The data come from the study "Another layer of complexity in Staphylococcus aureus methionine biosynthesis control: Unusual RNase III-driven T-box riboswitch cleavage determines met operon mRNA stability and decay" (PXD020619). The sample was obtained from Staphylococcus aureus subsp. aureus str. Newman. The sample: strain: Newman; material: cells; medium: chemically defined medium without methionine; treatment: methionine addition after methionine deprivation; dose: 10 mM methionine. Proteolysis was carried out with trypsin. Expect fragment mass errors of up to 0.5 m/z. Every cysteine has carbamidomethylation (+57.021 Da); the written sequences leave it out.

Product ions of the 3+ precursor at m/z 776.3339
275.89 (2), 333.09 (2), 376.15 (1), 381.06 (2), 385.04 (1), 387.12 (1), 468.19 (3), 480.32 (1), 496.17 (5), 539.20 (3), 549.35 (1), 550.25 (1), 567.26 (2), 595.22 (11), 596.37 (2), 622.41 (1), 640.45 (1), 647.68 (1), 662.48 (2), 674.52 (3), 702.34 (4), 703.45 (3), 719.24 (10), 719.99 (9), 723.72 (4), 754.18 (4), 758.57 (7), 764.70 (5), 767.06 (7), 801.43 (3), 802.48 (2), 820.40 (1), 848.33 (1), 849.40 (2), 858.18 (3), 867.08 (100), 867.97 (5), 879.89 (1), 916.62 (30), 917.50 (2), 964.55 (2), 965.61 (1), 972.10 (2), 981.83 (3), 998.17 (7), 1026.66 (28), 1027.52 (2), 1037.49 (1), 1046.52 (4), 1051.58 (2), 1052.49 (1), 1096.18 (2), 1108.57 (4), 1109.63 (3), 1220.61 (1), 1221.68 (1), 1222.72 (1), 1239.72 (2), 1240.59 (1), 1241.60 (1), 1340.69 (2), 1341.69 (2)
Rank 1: DCGYVPQCPNCDISLTYHK
Est. probability: 0.90
Elemental formula: C98H147N27O33S3; Error: -0.8 ppm; Matched intensity: 60%; Bond coverage: 6 of 18; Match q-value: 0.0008; Source protein: Replication restart protein PriA (priA, A0A0H3K881); Position in protein: 509-527; Species: Staphylococcus aureus; Stretches of unproven order: D1-C2, P6-C8, N10-K19
Peak identities:
275.89 2 ?
333.09 2 b3
376.15 1 ?
381.06 2 ?
385.04 1 ?
387.12 1 ?
468.19 3 a4
480.32 1 ?
496.17 5 b4
539.20 3 b9++
549.35 1 ?
550.25 1 ?
567.26 2 a5
595.22 11 b5
596.37 2 b5 isotope
622.41 1 ?
640.45 1 ?
647.68 1 ?
662.48 2 ?
674.52 3 y11++
702.34 4 ?
703.45 3 ?
719.24 10 ?
719.99 9 ?
723.72 4 ?
754.18 4 ?
758.57 7 ?
764.70 5 ?
767.06 7 ?
801.43 3 ?
802.48 2 ?
820.40 1 ?
848.33 1 ?
849.40 2 ?
858.18 3 ?
867.08 100 y14++
867.97 5 ?
879.89 1 ?
916.62 30 y15++
917.50 2 ?
964.55 2 ?
965.61 1 ?
972.10 2 ?
981.83 3 ?
998.17 7 y16++
1026.66 28 y17++
1027.52 2 ?
1037.49 1 ?
1046.52 4 ?
1051.58 2 ?
1052.49 1 ?
1096.18 2 ?
1108.57 4 ?
1109.63 3 ?
1220.61 1 ?
1221.68 1 ?
1222.72 1 ?
1239.72 2 ?
1240.59 1 ?
1241.60 1 ?
1340.69 2 ?
1341.69 2 ?